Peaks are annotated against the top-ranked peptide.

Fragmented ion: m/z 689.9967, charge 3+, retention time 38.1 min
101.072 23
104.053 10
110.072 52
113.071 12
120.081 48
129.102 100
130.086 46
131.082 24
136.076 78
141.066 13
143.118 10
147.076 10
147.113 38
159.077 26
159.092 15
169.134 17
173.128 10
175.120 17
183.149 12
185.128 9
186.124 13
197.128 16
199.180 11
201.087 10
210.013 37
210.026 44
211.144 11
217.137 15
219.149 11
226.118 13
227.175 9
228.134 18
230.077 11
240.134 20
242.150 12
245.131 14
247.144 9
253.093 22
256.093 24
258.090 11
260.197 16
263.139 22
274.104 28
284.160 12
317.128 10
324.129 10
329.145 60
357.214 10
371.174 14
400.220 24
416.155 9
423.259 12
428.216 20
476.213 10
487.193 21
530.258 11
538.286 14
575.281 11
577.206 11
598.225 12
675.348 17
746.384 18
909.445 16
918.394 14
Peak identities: 147.113 [y1], 260.197 [y2], 423.259 [y3], 538.286 [y4], 675.348 [y5], 746.384 [y6], 909.445 [y7], 159.077 [b2], 274.104 [b3], 918.394 [b9], 129.102 [y1-H2O], 130.086 [y1-NH3], 141.066 [b2-H2O], 256.093 [b3-H2O], 131.082 [a2], 317.128 [internal MNA], 324.129 [internal AHD], 416.155 [internal HDY], 487.193 [internal YAHD], 101.072 [Imm-Q], 104.053 [Imm-M], 110.072 [Imm-H], 136.076 [Imm-Y]
Best match: ASDAEKMNALQYAHDYLK
Confidence in the match: 99%
Mods: none
Molecular formula: C90H138N24O30S
Monoisotopic mass: 2066.9731 Da
Precursor error: -2.4 ppm
Matched intensity: 47%
Backbone bonds with an ion: 10 of 17
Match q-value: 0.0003
Order not fixed by the main ion series: A1-S2, A4-A9, L10-Q11

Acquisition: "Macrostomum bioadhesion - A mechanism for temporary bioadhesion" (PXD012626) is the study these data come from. The sample was taken from Macrostomum lignano. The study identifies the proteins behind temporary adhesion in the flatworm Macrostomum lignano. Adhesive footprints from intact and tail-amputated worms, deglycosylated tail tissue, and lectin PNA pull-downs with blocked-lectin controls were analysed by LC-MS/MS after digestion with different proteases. Sample details: strain: DV1. Cleaved with trypsin. Spectra were recorded on Q Exactive using HCD fragmentation.